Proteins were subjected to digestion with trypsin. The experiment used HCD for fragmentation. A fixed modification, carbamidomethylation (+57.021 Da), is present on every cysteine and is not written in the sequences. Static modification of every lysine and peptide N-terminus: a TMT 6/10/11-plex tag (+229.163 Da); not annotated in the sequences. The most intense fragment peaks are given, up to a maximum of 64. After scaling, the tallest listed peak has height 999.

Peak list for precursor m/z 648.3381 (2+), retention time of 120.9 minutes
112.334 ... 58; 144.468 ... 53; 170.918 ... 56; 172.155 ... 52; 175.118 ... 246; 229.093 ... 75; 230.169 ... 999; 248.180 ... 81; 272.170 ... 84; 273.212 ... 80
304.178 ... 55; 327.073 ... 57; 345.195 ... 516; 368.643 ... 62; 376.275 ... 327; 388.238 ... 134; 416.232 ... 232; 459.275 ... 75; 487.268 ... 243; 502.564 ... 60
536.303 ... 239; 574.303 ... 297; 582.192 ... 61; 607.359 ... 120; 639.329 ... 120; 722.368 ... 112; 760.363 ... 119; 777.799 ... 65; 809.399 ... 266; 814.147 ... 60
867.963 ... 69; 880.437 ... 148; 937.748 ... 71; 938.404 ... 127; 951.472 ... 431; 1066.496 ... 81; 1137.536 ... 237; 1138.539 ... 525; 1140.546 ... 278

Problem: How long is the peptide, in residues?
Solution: 8 residues.

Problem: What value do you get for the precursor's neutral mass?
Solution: M = (m/z − 1.00728) × 2 = 1294.662 Da.

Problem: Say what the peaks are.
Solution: 230.169: tag ion | 345.195: b1 | 376.275: y1 | 388.238: a2 | 416.232: b2 | 459.275: a3 | 487.268: b3 | 536.303: y2 | 574.303: b4 | 639.329: p-H2O^2+ | 722.368: y4 | 760.363: b6 | 809.399: y5 | 880.437: y6 | 951.472: y7

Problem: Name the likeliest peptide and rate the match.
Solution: DAASGECK
Est. probability: 0.99